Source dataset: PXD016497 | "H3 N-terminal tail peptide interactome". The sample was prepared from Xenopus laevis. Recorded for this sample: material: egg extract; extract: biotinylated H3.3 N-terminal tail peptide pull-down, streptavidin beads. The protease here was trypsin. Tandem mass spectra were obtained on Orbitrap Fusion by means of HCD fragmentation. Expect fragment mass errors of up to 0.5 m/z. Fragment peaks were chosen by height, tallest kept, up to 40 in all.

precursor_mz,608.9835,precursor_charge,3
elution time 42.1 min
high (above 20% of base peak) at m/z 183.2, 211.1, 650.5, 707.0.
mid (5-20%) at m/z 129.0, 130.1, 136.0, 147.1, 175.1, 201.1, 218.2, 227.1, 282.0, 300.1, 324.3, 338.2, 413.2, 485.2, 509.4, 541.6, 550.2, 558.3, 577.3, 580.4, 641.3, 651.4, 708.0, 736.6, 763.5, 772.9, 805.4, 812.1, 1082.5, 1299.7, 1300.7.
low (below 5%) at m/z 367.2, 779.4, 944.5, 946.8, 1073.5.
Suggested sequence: DSPLLPEEEEQRAIAK
Conf.: near certain
Molecular formula: C78H129N21O29 | Theoretical neutral mass: 1823.9265 Da | Backbone bonds with an ion: 9 of 15 | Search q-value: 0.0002 | Observed mass: 1823.929 Da | Order taken from the database: D1-S2, P6-E7, E9-Q11, R12-I14
Annotated peaks: 129.0 (y(1)-18) | 147.1 (y(1)) | 175.1 (a(2)) | 201.1 (y(2)-17) | 218.2 (y(2)) | 282.0 (b(3)-18) | 300.1 (b(3)) | 413.2 (b(4)) | 509.4 (y(13)^3 or b(5)-17) | 558.3 (y(5)) | 641.3 (y(11)-18^2) | 650.5 (y(11)^2) | 707.0 (y(12)^2) | 763.5 (y(13)^2) | 812.1 (y(14)^2) | 944.5 (y(8)) | 1073.5 (y(9)) | 1299.7 (y(11)) | 1300.7 (y(11) isotope)